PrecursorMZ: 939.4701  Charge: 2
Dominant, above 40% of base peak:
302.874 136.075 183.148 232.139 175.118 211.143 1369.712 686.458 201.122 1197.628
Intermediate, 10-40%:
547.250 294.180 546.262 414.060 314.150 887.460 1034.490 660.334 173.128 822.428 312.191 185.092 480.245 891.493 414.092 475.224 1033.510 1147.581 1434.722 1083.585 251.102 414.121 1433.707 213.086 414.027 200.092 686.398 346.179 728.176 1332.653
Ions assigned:
175.118 y1
232.139 y2
294.180 internal PLT-H2O
312.191 internal PLT
314.150 b3-H2O
547.250 y5
660.334 y6
822.428 y15²⁺
887.460 y8
1034.490 y9
1083.585 y10-CH4SO
1147.581 y10
1197.628 y11-CH4SO
1332.653 y12
1369.712 y13-CH4SO
1433.707 y13
1434.722 y13 iso1
Sequence: FSPLTANLM[Oxidation]NLLAEN[Deamidated]GR (prob. 40%) or FSPLTANLM[Oxidation]N[Deamidated]LLAENGR (prob. 30%)
The peaks do not settle the modification site.
Observed mass: 1876.926 Da

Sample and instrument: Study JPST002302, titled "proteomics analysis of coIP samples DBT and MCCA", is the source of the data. Sample species: Mus musculus. Sample conditions: treatment: anti-MCCA antibody pull-down. The proteins were cleaved with trypsin. The fragmentation method was HCD, and the measurements were made on Q Exactive.